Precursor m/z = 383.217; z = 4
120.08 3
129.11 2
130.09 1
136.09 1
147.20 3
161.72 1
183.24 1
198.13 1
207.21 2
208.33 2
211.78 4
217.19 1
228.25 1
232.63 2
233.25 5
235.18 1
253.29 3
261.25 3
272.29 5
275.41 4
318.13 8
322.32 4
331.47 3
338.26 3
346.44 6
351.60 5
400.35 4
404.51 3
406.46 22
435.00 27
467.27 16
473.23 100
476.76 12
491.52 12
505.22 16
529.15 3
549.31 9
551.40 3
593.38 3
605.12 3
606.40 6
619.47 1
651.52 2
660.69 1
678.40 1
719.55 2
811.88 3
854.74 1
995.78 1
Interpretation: LAHLNLGPYEFKK, probability 99%
PTMs: none
Formula: C73H112N18O18
Matched intensity: 63%
Backbone bonds with an ion: 8 of 12
Protein: Spermatogenesis-associated protein 6 (Spata6, Q3U6K5)
Protein's organism: Mus musculus
Residues the ladder does not order: A2-H3, L4-N5, P8-Y9, F11-K12
Labelled peaks: 120.08 = immonium F | 147.20 = y(1)+ | 211.78 = y(3)++ | 322.32 = b(3)+ | 406.46 = y(6)++ | 435.00 = y(7)++ | 467.27 = y(12)-H2O+++ | 473.23 = y(12)+++ | 491.52 = y(8)++ | 549.31 = b(5)+ | 551.40 = y(4)+ | 605.12 = y(10)++ | 719.55 = b(7)+

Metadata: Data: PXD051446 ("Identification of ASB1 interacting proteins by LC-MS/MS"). The biological material was derived from Mus musculus. Proteins interacting with ASB1 (ankyrin repeat and SOCS box-containing 1) in mouse testes were identified by immunoprecipitation with an anti-ASB1 antibody followed by LC-MS/MS and label-free quantification. Two independent IP repeats were analysed. The sample: material: testis; treatment: anti-ASB1 immunoprecipitation; extract: immunoprecipitate, in-gel tryptic digest. Protein digestion was performed with trypsin. Analysis was carried out on LTQ Orbitrap Velos. Fragment tolerance: 0.5 m/z.